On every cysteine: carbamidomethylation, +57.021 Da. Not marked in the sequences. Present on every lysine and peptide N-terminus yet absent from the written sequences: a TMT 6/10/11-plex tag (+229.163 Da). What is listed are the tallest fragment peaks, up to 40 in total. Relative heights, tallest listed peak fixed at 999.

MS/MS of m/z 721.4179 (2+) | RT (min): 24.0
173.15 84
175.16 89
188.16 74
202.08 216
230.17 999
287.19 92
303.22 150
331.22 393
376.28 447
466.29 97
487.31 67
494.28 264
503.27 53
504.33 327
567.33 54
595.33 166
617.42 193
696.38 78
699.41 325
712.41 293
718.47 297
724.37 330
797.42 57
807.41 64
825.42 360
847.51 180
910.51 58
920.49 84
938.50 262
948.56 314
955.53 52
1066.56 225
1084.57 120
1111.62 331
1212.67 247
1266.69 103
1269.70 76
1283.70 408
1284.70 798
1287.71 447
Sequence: TYTETLQK
Conf.: very high
Competing matches: nothing close
Precursor mass error: -1.2 ppm
Intensity explained: 66%
Order not shown by the fragments: none
Peak identities: whole tag at 230.17 | a1 at 303.22 | b1 at 331.22 | y1 at 376.28 | a2 at 466.29 | y2-NH3 at 487.31 | b2 at 494.28 | y2 at 504.33 | a3 at 567.33 | b3 at 595.33 | y3 at 617.42 | a4 at 696.38 | parent-H2O^2 at 712.41 | y4 at 718.47 | b4 at 724.37 | a5 at 797.42 | b5-H2O at 807.41 | b5 at 825.42 | y5 at 847.51 | a6 at 910.51 | b6-H2O at 920.49 | b6 at 938.50 | y6 at 948.56 | b7 at 1066.56 | y7 at 1111.62

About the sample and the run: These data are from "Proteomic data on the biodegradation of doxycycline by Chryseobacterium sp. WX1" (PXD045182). Species sampled: Chryseobacterium sp. P567. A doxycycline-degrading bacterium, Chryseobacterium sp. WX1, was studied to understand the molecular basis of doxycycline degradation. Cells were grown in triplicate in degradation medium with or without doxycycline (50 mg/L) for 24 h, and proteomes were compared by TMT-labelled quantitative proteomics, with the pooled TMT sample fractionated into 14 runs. Conditions of this sample: strain: WX1; material: cells; time: 24 h; medium: doxycycline degradation medium. Digested with trypsin. The peptide ions were fragmented by HCD; the mass spectrometer was Orbitrap Exploris 480.